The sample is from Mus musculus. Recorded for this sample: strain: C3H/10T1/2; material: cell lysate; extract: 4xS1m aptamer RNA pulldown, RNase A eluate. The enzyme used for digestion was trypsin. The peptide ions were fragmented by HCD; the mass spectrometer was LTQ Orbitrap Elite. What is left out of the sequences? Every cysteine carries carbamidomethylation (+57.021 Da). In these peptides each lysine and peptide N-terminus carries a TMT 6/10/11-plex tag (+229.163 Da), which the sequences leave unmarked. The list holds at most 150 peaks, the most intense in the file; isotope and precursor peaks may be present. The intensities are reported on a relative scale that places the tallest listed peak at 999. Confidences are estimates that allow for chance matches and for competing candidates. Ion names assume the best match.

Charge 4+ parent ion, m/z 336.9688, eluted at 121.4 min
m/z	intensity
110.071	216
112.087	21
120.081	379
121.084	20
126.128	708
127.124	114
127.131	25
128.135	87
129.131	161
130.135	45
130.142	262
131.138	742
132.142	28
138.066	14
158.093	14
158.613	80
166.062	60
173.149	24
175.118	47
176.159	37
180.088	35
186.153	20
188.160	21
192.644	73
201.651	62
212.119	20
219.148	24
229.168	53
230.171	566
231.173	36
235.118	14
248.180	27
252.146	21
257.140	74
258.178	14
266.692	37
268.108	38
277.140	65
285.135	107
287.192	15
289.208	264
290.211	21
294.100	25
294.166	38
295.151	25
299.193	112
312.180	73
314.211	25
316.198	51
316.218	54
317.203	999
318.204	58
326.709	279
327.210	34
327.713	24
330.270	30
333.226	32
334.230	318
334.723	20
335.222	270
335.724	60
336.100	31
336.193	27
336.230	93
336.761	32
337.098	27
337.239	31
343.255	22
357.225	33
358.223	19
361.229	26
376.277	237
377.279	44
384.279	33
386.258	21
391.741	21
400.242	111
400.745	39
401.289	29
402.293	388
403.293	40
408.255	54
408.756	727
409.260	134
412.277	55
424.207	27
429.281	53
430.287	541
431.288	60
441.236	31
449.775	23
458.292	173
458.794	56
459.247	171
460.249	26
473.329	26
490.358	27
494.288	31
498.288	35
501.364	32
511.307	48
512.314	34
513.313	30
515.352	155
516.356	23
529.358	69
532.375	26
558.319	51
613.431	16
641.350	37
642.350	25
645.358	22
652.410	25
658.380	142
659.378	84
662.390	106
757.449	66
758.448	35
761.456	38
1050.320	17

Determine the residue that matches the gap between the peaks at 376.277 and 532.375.
The spacing of 156.098 matches arginine (R), whose residue mass is 156.101.

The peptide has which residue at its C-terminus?
It is lysine (K).

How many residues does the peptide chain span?
Residue count: 7.

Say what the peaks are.
376.277 -> y1; 532.375 -> y2; 266.692 -> y2(2+); 335.222 -> y3(2+); 408.756 -> y4(2+); 458.292 -> y5(2+); 317.203 -> b1; 430.287 -> b2; 529.358 -> b3; 515.352 -> y2-NH3; 258.178 -> y2-NH3(2+); 652.410 -> y3-NH3; 326.709 -> y3-NH3(2+); 400.242 -> y4-NH3(2+); 449.775 -> y5-NH3(2+); 412.277 -> b2-H2O; 289.208 -> a1; 402.293 -> a2; 501.364 -> a3; 257.140 -> int(FH-CO); 285.135 -> int(FH); 294.166 -> int(HR); 441.236 -> int(FHR); 110.071 -> imm(H); 112.087 -> imm(R-NH3); 120.081 -> imm(F); 230.171 -> intact tag; 126.128 -> reporter; 127.124 -> reporter; 127.131 -> reporter; 128.135 -> reporter; 129.131 -> reporter; 130.135 -> reporter; 130.142 -> reporter; 131.138 -> reporter; 121.084 -> imm(F) 13C; 132.142 -> reporter 13C; 231.173 -> intact tag 13C; 290.211 -> a1 13C; 318.204 -> b1 13C; 327.210 -> y3-NH3(2+) 13C; 327.713 -> y3-NH3(2+) 13C2; 335.724 -> y3(2+) 13C; 377.279 -> y1 13C; 400.745 -> y4-NH3(2+) 13C; 403.293 -> a2 13C; 409.260 -> y4(2+) 13C; 431.288 -> b2 13C; 458.794 -> y5(2+) 13C; 516.356 -> y2-NH3 13C

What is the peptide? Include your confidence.
SIVFHRK
Confidence: near certain
Next best: nothing close

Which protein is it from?
GTP-binding nuclear protein Ran (Ran, P62827), residues 135 to 141 (shared; other genes: 1).

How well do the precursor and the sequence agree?
The expected m/z is 336.9684, making the error +1.3 ppm.

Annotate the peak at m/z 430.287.
m/z 430.287 is assigned as b2, that is, the first 2 residues (SI), charge 1+.

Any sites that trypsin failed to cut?
After R6; 1 in total.